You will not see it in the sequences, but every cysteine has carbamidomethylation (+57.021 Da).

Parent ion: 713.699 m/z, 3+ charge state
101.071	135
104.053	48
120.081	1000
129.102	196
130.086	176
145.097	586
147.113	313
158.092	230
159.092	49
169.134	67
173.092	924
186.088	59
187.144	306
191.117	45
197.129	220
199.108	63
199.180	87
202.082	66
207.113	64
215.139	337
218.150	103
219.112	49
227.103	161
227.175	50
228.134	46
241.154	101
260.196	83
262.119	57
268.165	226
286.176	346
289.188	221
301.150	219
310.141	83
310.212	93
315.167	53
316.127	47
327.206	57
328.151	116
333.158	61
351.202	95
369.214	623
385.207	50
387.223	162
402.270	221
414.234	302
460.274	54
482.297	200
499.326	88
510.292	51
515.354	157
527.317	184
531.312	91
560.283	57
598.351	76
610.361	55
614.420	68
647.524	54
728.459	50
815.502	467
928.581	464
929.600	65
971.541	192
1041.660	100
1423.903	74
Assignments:
147.113	y1 +K
260.196	y2 +I
460.274	y4 +AE
531.312	y5 +A
971.541	y9
186.088	b2 +NA
333.158	b3 +F
560.283	b5 +NI
129.102	y1-H2O
130.086	y1-NH3
316.127	b3-NH3
158.092	a2
310.141	PET-H2O internal
328.151	PET internal
385.207	IAAE internal
104.053	M immonium
120.081	F immonium
Sequence: NAFNITAMSFAPETIAAEIK 90%
PTMs: none | Molecular formula: C96H151N23O30S | Theoretical neutral mass: 2138.0718 Da | Matched intensity: 26% | Bond coverage: 8 of 19
Probably mixed in: TALTILSNVLLAAK (2+), giving b2 173.092, y2 218.150, b3 286.176, y3 289.188, b4 387.223, y4 402.270, y5 515.354, y6 614.420, y8 815.502, y9 928.581, y10 1041.660

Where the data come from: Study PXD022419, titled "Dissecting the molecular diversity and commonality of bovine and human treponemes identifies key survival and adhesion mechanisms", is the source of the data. Conditions of this sample: organism: Treponema pedis; material: cell pellet. Proteolysis: trypsin. The experiment used Q Exactive as its mass spectrometer.